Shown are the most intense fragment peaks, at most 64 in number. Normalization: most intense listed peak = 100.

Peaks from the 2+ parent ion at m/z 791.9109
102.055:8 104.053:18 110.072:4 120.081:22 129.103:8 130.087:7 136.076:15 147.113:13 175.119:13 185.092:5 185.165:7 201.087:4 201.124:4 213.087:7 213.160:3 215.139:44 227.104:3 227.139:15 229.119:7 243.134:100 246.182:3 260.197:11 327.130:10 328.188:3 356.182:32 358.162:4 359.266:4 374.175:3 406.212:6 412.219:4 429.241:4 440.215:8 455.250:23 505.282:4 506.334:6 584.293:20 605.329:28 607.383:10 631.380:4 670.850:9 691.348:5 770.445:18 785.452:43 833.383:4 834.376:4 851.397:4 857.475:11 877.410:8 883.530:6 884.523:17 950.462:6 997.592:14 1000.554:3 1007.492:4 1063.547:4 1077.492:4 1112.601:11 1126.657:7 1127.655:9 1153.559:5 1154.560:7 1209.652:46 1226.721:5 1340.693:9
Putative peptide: LEMPDNLYTFVLK
Certainty: firm, 99%
Chemical formula: C74H115N15O21S | Calculated mass: 1581.8113 Da | Mass error: -2.5 ppm | Intensity explained: 58% | Bond coverage: 10 of 12 | Protein: SH2B adapter protein 3 (SH2B3, Q9UQQ2) | Protein's organism: Homo sapiens
Peak assignments: 102.055 E immonium, 104.053 M immonium, 120.081 F immonium, 129.103 y1-H2O, 130.087 y1-NH3, 136.076 Y immonium, 147.113 y1, 185.092 int. PD-CO, 185.165 int. VL-CO, 213.087 int. PD, 213.160 int. VL, 215.139 a2, 243.134 b2, 260.197 y2, 327.130 int. PDN, 359.266 y3, 374.175 b3, 440.215 int. PDNL, 506.334 y4, 605.329 y10++, 607.383 y5, 670.850 y11++, 770.445 y6, 883.530 y7, 1077.492 b9, 1112.601 y9, 1209.652 y10, 1340.693 y11

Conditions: Sample from Homo sapiens. Recorded for this sample: material: kidney tissue; method: LC-MS/MS, Q Exactive HF. Cleaved with trypsin. Fragmentation was done with HCD.